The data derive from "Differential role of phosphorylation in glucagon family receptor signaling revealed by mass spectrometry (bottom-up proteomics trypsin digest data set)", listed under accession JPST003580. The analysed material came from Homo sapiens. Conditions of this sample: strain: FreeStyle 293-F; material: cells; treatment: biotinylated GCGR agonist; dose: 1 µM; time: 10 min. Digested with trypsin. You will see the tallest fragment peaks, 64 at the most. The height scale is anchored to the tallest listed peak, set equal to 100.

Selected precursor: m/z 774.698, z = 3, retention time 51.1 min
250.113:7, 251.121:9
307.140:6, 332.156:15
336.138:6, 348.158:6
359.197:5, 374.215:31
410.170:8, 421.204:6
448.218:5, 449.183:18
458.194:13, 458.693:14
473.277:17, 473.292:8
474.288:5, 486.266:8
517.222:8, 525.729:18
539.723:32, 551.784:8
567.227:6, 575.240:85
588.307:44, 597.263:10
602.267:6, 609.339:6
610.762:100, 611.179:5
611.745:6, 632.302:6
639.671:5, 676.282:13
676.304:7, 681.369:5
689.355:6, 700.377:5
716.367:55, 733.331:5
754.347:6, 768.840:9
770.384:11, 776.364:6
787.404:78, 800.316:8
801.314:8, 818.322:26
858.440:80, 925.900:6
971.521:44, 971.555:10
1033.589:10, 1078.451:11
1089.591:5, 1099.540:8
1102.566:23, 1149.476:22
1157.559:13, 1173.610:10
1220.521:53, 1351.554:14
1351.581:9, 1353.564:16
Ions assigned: y(3) 374.215 | y(8)-NH3²⁺ 421.204 | b(8)-H2O²⁺ 449.183 | b(8)²⁺ 458.194 | b(8)²⁺ 13C 458.693 | y(4) 473.277 | y(9)²⁺ 486.266 | b(9)²⁺ 539.723 | y(10)²⁺ 551.784 | b(10)²⁺ 575.240 | y(5) 588.307 | b(11)²⁺ 610.762 | b(12)²⁺ 676.282 | y(6) 716.367 | y(7)-NH3 770.384 | y(7) 787.404 | b(7)-H2O 800.316 | b(7)-H2O 13C 801.314 | b(7) 818.322 | y(8) 858.440 | y(9) 971.521 | b(9) 1078.451 | y(10) 1102.566 | b(10) 1149.476 | y(11) 1173.610 | b(11) 1220.521 | b(12) 1351.554
Match: (+57.02)-ADRDESSPYAAMLAAQDVAQR (weak, 40%); or ADRD(+57.02)ESSPYAAMLAAQDVAQR (very weak, 15%); or AD(+57.02)RDESSPYAAMLAAQDVAQR (very weak, 15%)
The fragments leave the site open.
Precursor neutral mass: 2321.072 Da